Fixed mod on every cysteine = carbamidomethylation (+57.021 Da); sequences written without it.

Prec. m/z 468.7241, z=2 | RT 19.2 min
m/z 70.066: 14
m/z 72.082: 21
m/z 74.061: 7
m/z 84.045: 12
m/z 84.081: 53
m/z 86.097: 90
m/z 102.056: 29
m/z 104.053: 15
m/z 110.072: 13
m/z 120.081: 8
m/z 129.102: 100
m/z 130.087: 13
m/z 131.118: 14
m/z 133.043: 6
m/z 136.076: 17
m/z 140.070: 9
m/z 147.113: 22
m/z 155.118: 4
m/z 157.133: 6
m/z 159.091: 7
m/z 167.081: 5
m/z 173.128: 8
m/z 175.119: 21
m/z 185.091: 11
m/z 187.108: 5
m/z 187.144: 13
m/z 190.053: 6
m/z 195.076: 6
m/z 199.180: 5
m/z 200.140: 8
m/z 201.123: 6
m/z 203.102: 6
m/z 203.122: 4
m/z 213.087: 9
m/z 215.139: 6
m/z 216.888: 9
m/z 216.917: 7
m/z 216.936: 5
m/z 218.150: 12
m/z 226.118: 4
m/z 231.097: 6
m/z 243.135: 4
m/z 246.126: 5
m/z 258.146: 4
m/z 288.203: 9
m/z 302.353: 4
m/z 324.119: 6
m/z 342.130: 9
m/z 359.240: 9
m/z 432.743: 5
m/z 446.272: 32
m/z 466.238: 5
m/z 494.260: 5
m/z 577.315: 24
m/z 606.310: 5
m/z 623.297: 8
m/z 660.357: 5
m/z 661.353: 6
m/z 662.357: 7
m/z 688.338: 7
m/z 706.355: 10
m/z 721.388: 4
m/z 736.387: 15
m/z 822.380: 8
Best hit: ETEMSALR
Match confidence: 99%
Formula: C37H65N11O15S; Bond coverage: 6 of 7; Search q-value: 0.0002; Precursor neutral mass: 935.434 Da; Stretches of unproven order: E1-T2
Ions assigned:
- y(1), 175.119
- y(2), 288.203
- y(3), 359.240
- y(4), 446.272
- y(5), 577.315
- y(6), 706.355
- b(2), 231.097
- y(6)-H2O, 688.338
- b(2)-H2O, 213.087
- b(3)-H2O, 342.130
- a(1), 102.056
- a(2), 203.102
- immonium T, 74.061
- immonium E-H2O, 84.045
- immonium L/I, 86.097
- immonium M, 104.053

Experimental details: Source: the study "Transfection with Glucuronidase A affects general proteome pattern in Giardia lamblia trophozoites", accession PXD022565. The sample was prepared from Giardia duodenalis assemblage B. Conditions of this sample: strain: WBC6; material: trophozoites; genotype: wild type (untransfected); medium: modified TYI-S-33. The digest was prepared with trypsin. The peptide ions were fragmented by HCD; the mass spectrometer was Q Exactive HF.